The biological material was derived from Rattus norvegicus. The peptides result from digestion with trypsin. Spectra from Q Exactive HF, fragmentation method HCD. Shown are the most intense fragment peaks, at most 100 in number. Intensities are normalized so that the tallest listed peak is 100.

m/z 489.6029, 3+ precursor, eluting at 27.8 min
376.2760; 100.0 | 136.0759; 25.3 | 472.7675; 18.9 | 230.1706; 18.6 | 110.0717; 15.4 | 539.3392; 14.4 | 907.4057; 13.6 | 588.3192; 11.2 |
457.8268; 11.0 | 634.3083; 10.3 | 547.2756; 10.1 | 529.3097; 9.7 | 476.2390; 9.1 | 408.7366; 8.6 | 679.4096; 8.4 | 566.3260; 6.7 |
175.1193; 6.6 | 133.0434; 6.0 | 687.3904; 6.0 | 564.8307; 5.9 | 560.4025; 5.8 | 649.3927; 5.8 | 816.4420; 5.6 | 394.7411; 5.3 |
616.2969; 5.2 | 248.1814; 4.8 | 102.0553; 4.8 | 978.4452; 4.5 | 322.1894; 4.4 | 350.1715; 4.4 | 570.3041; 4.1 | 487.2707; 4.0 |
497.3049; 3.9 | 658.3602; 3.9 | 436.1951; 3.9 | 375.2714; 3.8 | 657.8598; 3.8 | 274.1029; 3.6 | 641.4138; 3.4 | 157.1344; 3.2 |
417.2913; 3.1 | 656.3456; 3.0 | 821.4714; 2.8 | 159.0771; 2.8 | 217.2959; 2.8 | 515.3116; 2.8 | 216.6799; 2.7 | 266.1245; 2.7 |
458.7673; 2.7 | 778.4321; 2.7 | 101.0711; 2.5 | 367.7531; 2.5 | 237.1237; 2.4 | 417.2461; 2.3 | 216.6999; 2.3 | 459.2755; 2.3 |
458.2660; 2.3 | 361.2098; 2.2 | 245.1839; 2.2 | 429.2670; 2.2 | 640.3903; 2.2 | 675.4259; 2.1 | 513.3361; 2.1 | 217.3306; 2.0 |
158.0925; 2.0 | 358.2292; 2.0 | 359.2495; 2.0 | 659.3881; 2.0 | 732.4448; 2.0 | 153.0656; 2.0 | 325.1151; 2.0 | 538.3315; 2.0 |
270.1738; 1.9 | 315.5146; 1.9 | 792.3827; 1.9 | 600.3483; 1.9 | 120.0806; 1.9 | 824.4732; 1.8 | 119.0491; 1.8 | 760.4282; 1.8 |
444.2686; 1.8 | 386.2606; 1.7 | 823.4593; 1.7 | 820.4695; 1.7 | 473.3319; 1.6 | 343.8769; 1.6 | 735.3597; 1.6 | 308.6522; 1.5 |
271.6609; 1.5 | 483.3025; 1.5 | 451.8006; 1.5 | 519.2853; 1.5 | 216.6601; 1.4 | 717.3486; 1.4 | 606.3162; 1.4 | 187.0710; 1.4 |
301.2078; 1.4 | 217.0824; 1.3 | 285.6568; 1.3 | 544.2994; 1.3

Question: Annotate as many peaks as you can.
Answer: 376.2760 is y(1) | 245.1839 is y(2) 2+ | 560.4025 is y(3) | 675.4259 is y(4) | 732.4448 is y(5) | 417.2461 is y(6) 2+ | 361.2098 is b(1) | 476.2390 is b(2) | 547.2756 is b(3) | 634.3083 is b(4) | 735.3597 is b(5) | 792.3827 is b(6) | 907.4057 is b(7) | 978.4452 is b(8) | 359.2495 is y(1)-NH3 | 408.7366 is y(6)-NH3 2+ | 616.2969 is b(4)-H2O | 717.3486 is b(5)-H2O | 519.2853 is a(3) | 606.3162 is a(4) | 274.1029 is int(DAS) | 230.1706 is intact tag

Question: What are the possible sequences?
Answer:
1. (tmt)-MDASTGDAIK(tmt) (prob. 0.99)

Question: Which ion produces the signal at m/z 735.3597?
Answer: The m/z 735.3597 peak is b(5), meaning the first 5 residues (MDAST), charge 1+.

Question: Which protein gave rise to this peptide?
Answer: FERM domain containing kindlin 2 (Fermt2, A0A8I6G699), residues 843 to 852; it is shared, with other genes numbering 1.